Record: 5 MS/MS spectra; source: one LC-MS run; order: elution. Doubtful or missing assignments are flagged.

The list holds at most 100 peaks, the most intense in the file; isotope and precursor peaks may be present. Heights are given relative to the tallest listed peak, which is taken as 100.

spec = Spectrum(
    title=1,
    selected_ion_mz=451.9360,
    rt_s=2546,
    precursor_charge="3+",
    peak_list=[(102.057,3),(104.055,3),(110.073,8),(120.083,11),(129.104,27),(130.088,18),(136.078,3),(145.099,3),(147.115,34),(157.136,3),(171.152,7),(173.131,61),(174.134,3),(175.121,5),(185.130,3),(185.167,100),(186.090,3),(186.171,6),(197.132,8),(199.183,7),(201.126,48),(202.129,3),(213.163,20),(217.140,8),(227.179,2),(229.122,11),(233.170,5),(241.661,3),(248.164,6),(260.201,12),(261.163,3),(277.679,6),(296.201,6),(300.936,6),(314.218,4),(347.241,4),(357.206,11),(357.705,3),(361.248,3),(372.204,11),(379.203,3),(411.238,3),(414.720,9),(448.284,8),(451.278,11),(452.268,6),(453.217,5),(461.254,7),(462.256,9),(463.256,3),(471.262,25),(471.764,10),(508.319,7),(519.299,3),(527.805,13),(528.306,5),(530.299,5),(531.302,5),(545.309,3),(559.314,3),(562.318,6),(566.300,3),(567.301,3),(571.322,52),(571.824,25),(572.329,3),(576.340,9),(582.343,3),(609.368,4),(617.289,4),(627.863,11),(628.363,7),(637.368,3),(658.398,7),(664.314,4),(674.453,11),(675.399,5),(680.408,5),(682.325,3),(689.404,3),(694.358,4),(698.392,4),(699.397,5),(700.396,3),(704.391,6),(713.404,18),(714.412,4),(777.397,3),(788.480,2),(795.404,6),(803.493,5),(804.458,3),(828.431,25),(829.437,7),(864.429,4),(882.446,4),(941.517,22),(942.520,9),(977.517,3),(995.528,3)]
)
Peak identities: a(2) at 185.167, IS-CO internal at 173.131, y(10)^2 at 571.322, IS internal at 201.126, y(1) at 147.115, y(1)-H2O at 129.104, y(7) at 828.431, y(8)^2 at 471.262, y(10)^2 iso1 at 571.824, y(8) at 941.517, b(2) at 213.163, y(1)-NH3 at 130.088, y(6) at 713.404, y(9)^2 at 527.805, y(2) at 260.201, y(11)^2 at 627.863, y(6)^2 at 357.206, LD internal at 229.122, y(8)^2 iso1 at 471.764, y(8)-H2O^2 at 462.256, y(7)^2 at 414.720, y(8) iso1 at 942.520, y(5) at 576.340, immonium H at 110.073, y(4) at 448.284, y(7) iso1 at 829.437, LL-CO internal at 199.183, y(11)^2 iso1 at 628.363, a(2) iso1 at 186.171, y(10)-H2O^2 at 562.318, y(9)^2 iso1 at 528.306, y(6) iso1 at 714.412, y(10)^2 iso2 at 572.329, IS-CO internal iso1 at 174.134, IS internal iso1 at 202.129, y(6)^2 iso1 at 357.705, y(5)-NH3 at 559.314, LL internal at 227.179
Proposed peptide: VISLLDHQTSLK (0.99)

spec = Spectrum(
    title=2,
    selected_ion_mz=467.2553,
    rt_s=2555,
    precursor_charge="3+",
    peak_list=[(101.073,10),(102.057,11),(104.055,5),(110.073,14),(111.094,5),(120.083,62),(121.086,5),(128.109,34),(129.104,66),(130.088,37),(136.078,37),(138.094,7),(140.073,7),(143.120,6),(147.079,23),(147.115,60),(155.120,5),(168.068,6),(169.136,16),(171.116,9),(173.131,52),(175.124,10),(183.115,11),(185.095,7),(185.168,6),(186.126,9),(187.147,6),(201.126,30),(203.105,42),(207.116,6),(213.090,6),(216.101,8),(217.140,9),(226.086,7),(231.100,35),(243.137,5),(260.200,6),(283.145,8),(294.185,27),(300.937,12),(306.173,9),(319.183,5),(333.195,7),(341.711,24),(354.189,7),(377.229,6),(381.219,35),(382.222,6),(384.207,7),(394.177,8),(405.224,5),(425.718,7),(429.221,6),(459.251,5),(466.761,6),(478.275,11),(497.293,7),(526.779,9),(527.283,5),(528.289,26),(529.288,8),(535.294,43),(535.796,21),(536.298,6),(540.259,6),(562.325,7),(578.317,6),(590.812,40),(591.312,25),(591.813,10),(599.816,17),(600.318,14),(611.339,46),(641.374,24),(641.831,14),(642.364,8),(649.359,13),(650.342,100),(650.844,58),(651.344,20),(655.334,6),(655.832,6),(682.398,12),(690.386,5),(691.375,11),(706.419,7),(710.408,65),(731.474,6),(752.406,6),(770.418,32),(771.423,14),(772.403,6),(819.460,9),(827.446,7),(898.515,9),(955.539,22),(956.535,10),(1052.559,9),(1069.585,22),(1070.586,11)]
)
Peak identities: y(11)^2 at 650.342, y(1)-H2O at 129.104, immonium F at 120.083, y(1) at 147.115, y(11)^2 iso1 at 650.844, a(2) at 173.131, y(9)^2 at 535.294, TE-CO internal at 203.105, y(10)-H2O^2 at 590.812, y(1)-NH3 at 130.088, TE internal at 231.100, y(3) at 381.219, y(6) at 770.418, b(2) at 201.126, y(2) at 294.185, y(4) at 528.289, y(10)-H2O^2 iso1 at 591.312, y(5) at 641.374, y(9) at 1069.585, y(8) at 955.539, y(9)^2 iso1 at 535.796, y(11)^2 iso2 at 651.344, y(10)^2 at 599.816, y(11)-NH3^2 at 641.831, y(6) iso1 at 771.423, y(10)^2 iso1 at 600.318, immonium E at 102.057, y(9) iso1 at 1070.586, y(8)^2 at 478.275, b(2)-H2O at 183.115, y(8) iso1 at 956.535, y(10)-H2O^2 iso2 at 591.813, y(9)-NH3 at 1052.559, GK internal at 186.126, y(9)-NH3^2 at 526.779, y(7) at 898.515, y(4) iso1 at 529.288, y(3) iso1 at 382.222, TE-H2O internal at 213.090, y(6)-H2O at 752.406, y(9)^2 iso2 at 536.298, immonium F iso1 at 121.086, EL internal at 243.137, y(9)-NH3^2 iso1 at 527.283
Proposed peptide: VTENGKELFSFK selected as M+1 (0.99)

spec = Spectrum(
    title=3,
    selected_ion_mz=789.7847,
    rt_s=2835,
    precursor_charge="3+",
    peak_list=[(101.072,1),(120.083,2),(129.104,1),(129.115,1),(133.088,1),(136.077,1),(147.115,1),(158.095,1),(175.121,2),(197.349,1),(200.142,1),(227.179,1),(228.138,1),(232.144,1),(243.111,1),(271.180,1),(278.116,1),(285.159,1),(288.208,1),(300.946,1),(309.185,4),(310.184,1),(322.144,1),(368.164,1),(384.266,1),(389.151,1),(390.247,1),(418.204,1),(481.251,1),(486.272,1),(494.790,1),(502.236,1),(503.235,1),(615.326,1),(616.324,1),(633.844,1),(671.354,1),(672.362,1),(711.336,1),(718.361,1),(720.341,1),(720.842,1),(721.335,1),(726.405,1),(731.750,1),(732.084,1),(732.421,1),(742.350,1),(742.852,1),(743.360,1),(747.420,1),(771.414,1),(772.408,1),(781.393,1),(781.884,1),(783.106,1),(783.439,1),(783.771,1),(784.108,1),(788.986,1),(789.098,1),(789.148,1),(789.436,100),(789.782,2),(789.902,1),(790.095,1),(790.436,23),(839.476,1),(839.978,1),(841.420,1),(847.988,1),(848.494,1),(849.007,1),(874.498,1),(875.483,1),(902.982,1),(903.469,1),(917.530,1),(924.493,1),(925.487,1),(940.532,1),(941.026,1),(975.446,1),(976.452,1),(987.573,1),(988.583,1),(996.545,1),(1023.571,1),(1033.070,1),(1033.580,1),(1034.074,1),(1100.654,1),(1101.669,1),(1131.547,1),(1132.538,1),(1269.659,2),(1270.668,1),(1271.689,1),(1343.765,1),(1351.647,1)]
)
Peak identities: y(1) at 175.121, y(15)^2 iso1 at 848.494, y(20)^3 iso1 at 732.084, y(19)^2 iso1 at 1033.580, y(8) at 987.573, prec-NH3^3 iso1 at 783.771, y(7) at 874.498, y(8) iso1 at 988.583, y(20)^3 iso2 at 732.421, y(19)^2 iso2 at 1034.074, y(17)^2 iso1 at 941.026, y(19)^2 at 1033.070, b(10) at 924.493, y(15)^2 at 847.988, b(7) at 671.354, y(9) at 1100.654, prec-NH3^3 iso2 at 784.108, prec-NH3^3 at 783.439, y(17)^2 at 940.532, b(7) iso1 at 672.362, y(20)^3 at 731.750, y(15)-NH3^2 iso1 at 839.978, y(3) at 390.247, y(15)-NH3^2 at 839.476, b(5) at 486.272, immonium Q at 101.072, y(1)-NH3 at 158.095, b(11) at 1023.571, immonium R at 129.115, prec-H2O^3 at 783.106
Proposed peptide: ATKGQANPGVVNQLLNQELSKR selected as M+2 (0.99)

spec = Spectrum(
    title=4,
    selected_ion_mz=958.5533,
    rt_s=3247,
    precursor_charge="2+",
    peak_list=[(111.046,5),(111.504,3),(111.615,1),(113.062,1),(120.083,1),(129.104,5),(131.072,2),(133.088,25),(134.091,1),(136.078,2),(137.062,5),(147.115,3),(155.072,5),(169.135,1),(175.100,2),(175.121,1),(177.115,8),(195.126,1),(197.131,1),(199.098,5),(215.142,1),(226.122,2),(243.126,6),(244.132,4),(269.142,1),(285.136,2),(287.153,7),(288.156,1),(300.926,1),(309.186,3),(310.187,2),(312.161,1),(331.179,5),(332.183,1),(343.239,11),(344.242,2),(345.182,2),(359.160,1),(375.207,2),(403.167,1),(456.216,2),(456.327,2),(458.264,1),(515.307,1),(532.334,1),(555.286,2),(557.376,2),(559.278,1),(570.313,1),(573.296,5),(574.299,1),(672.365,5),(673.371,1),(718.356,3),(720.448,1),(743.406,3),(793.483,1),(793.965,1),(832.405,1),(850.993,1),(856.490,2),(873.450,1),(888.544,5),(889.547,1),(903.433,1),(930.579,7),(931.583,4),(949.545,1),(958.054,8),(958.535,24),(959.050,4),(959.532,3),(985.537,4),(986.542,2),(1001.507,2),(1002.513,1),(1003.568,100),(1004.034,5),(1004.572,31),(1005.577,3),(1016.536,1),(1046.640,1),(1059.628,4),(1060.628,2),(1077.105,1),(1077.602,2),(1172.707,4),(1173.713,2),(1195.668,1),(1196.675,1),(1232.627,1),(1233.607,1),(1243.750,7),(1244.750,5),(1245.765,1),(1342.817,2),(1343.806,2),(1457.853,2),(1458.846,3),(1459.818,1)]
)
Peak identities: y(3) at 343.239, prec^2 at 958.054, y(8) at 930.579, y(11) at 1243.750, y(1)-H2O at 129.104, b(6) at 672.365, b(5) at 573.296, y(11) iso1 at 1244.750, b(9) at 985.537, y(10) at 1172.707, y(9) at 1059.628, y(8) iso1 at 931.583, y(1) at 147.115, b(7) at 743.406, y(13) iso1 at 1458.846, y(10) iso1 at 1173.713, y(13) at 1457.853, y(12) at 1342.817, b(8) at 856.490, b(9) iso1 at 986.542, y(9) iso1 at 1060.628, immonium Y at 136.078, b(5)-H2O at 555.286, y(4) at 456.327, y(3) iso1 at 344.242, TDK internal at 345.182, y(5) at 557.376, b(2)-H2O at 197.131, b(11) at 1195.668, y(14)^2 at 793.483, b(6) iso1 at 673.371, b(5) iso1 at 574.299, b(2) at 215.142, b(11) iso1 at 1196.675, DKD internal at 359.160, y(15)^2 at 850.993, y(6) at 720.448, b(4) at 458.264, b(3)-H2O at 312.161
Proposed peptide: ITDKDVALEPLYTLPVK selected as M+1 (0.99)

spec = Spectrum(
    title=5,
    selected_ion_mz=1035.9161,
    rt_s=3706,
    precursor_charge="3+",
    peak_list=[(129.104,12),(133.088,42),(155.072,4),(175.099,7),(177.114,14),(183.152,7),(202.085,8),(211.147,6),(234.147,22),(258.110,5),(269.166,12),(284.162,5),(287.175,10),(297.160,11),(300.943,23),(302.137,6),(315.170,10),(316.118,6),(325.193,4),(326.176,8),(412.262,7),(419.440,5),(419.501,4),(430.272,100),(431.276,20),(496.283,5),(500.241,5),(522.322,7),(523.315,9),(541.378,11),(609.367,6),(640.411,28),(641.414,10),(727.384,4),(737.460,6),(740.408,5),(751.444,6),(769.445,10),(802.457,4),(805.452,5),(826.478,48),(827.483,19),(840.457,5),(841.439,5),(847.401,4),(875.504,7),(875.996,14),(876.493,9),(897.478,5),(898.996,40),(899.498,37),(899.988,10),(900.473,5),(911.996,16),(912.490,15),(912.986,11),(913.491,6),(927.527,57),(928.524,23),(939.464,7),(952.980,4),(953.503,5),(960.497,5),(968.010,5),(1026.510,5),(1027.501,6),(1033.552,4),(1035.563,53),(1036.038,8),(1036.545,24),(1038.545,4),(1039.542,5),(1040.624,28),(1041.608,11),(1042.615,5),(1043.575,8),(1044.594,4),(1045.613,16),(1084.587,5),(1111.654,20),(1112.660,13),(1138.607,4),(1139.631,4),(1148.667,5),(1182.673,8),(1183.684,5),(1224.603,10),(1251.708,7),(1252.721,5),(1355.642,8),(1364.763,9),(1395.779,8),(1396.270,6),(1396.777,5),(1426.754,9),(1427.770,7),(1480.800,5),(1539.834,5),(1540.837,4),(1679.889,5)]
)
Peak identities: y(4) at 430.272, y(9) at 927.527, y(8) at 826.478, y(10) at 1040.624, y(6) at 640.411, y(9) iso1 at 928.524, y(2) at 234.147, y(11) at 1111.654, y(4) iso1 at 431.276, y(8) iso1 at 827.483, y(11) iso1 at 1112.660, y(1)-H2O at 129.104, b(4)-H2O at 297.160, y(6) iso1 at 641.414, a(4) at 287.175, b(4) at 315.170, y(7) at 769.445, y(14) at 1426.754, b(3) at 202.085, y(12) at 1182.673, PID internal at 326.176, IP-CO internal at 183.152, y(4)-H2O at 412.262, DEA internal at 316.118, PIDGLL internal at 609.367, IP internal at 211.147, y(7)-H2O at 751.444, b(17)^2 at 840.457, b(19)-H2O^2 at 953.503, PIDGL internal at 496.283, y(15) at 1539.834, PVS internal at 284.162, y(12) iso1 at 1183.684, b(15)^2 at 727.384, b(21)^2 at 1033.552, y(22)-H2O^2 at 1139.631, y(15) iso1 at 1540.837
Proposed peptide: GGSIPIDGLLKTDN[Deamidated]ALIDEAAITGEPIPVSK (0.60) or GGSIPIDGLLKTDNALIDEAAITGEPIPVSK selected as M+1 (0.30)

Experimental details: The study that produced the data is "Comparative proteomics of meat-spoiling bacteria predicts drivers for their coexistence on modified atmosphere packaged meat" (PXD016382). Recorded for this sample: material: bacterial cells; medium: meat simulation medium; time: exponential growth phase. Proteins were digested with trypsin. Note that the data were acquired on Q Exactive HF-X with HCD fragmentation.